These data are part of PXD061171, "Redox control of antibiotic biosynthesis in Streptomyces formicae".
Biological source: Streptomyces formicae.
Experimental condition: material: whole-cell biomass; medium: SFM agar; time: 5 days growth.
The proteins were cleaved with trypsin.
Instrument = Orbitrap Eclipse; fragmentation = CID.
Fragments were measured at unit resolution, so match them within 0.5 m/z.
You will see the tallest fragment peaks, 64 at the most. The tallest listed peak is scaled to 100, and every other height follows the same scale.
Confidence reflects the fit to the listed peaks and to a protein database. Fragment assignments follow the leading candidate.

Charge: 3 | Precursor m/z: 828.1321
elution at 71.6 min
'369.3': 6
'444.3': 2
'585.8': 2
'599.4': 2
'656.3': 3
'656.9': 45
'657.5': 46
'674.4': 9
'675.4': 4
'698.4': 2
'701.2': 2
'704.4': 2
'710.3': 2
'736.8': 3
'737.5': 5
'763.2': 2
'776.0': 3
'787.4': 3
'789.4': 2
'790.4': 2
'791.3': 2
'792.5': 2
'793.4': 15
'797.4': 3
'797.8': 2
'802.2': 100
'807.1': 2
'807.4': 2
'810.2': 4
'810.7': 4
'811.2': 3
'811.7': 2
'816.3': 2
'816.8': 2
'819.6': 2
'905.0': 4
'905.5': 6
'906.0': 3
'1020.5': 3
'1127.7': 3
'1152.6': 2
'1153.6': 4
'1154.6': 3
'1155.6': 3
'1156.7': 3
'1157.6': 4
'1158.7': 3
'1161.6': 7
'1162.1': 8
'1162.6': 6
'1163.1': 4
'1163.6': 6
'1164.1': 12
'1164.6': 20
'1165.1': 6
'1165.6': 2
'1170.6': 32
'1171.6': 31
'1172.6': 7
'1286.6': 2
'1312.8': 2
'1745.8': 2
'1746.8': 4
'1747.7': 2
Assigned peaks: y4 444.3; y6 674.4; y7 789.4; y11 1170.6; y16 1745.8; b1 737.5; b5++ 599.4; b6 1312.8; b6++ 656.9; b11++ 905.0; y6-H2O 656.3; y11-H2O 1152.6; y11-NH3 1153.6; y6 13C 675.4
Best hit: [TMTpro]-K[TMTpro]PLSYDPNGLDTEGLVR
Conf.: very strong, 99%
Competing matches: n/a
Theoretical neutral mass: 2481.3724 Da
Mass error: +0.8 ppm
Intensity explained: 24%
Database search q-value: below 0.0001
Protein's organism: Streptomyces formicae
Observed mass: 2481.374 Da